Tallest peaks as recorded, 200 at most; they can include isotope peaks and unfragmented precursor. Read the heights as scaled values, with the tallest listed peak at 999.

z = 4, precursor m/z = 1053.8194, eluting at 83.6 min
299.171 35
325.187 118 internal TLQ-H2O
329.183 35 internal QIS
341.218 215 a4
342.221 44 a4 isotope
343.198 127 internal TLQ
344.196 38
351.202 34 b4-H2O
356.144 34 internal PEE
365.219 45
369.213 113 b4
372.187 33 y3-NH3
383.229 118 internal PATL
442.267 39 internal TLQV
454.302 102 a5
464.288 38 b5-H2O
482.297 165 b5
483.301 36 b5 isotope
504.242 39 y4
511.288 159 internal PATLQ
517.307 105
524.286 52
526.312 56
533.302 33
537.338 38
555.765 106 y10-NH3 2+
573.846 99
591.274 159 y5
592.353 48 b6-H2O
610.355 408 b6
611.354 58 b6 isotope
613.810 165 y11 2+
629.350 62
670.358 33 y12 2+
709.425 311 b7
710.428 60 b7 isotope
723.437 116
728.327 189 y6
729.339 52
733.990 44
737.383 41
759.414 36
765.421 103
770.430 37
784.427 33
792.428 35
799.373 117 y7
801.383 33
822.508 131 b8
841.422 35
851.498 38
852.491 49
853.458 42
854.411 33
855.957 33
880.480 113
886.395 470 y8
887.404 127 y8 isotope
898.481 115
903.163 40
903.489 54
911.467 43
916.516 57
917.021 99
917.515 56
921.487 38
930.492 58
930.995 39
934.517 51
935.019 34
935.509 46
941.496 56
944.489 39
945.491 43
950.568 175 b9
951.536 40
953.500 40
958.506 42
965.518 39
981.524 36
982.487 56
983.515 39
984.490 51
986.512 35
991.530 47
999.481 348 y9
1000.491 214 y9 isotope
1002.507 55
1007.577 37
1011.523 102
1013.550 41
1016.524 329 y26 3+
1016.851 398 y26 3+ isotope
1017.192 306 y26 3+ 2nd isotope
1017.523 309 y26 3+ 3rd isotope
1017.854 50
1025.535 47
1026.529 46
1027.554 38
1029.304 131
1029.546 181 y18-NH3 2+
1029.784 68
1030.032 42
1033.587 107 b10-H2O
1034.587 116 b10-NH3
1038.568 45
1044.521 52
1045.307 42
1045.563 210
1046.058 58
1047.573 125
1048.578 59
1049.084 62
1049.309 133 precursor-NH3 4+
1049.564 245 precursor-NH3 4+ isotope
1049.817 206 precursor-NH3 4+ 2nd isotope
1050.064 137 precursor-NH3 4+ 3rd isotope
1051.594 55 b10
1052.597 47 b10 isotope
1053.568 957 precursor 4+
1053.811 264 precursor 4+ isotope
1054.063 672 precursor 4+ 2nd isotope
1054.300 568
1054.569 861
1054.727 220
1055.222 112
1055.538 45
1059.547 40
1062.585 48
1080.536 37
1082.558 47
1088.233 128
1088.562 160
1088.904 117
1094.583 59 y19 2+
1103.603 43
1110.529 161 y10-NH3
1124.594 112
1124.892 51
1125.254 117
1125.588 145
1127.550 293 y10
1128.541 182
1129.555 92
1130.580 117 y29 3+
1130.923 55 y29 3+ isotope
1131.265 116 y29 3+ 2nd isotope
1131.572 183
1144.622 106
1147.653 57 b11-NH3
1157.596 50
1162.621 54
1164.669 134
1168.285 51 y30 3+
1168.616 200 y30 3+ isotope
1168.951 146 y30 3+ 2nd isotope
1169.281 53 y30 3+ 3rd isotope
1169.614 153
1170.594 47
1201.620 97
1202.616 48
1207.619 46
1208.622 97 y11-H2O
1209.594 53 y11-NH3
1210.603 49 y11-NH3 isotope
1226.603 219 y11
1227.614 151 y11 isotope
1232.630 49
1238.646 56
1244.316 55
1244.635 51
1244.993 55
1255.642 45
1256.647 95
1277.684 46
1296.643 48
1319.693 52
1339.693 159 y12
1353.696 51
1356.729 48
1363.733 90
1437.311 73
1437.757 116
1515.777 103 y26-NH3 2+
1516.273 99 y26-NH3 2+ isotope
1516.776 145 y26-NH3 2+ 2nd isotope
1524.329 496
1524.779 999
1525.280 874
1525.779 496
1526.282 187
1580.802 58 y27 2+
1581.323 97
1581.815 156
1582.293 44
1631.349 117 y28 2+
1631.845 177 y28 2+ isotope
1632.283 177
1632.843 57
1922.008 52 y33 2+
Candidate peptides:
* VPATLQVLQTLPEENYQVLRFLTAFLVQISAHSDQNK isolated at M+1 (70%)
* VPATLQVLQTLPEEN[Deamidated]YQVLRFLTAFLVQISAHSDQNK (10%)
* VPATLQVLQTLPEENYQ[Deamidated]VLRFLTAFLVQISAHSDQNK (5%)
Organism: Homo sapiens

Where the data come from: Species sampled: Homo sapiens. Conditions of this sample: strain: HCA2-hTert; material: primary fibroblasts; genotype: ATG5 knockout; treatment: heavy SILAC labeling (13C6 Arg, 13C6 Lys); time: 4 days of labeling; medium: SILAC MEM with 15% dialyzed FBS; setting: confluent quiescent culture; fraction: 8. Digestion of the proteins employed trypsin. Spectra were acquired by HCD fragmentation.